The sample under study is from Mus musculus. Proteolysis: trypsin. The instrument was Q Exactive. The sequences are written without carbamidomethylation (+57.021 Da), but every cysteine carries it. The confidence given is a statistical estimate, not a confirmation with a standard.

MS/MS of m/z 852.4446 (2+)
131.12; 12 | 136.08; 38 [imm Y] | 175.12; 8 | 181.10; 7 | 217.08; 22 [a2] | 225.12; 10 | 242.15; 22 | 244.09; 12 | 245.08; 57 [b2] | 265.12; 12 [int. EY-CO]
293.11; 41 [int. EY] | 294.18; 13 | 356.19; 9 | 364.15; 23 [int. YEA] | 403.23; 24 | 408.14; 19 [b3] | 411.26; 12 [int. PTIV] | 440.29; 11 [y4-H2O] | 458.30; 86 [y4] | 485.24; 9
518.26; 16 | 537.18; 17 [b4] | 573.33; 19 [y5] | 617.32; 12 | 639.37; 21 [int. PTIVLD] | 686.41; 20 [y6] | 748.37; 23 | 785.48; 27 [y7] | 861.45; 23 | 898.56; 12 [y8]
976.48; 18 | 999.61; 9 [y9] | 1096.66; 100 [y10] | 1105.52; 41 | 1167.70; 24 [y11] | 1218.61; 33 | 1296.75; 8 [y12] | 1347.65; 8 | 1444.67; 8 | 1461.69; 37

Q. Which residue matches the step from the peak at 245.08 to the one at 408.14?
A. gap=163.06; residue=tyrosine (Y); residue mass=163.06

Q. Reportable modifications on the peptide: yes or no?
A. Nope.

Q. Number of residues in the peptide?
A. 15 amino acid residues.

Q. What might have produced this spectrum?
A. DEYEAPTIVLDPTIK
Assignment confidence: 0.99
Lower-ranked matches: nothing close
Another precursor seems to contribute: LQNEIEDLMVDVER, charge 2, m/z 851.92; its peaks: 175.12 y1 | 242.15 b2 | 356.19 b3 | 403.23 y3 | 485.24 b4 | 518.26 y4 | 617.32 y5 | 748.37 y6 | 861.45 y7 | 976.48 y8 | 1105.52 y9 | 1218.61 y10 | 1347.65 y11 | 1461.69 y12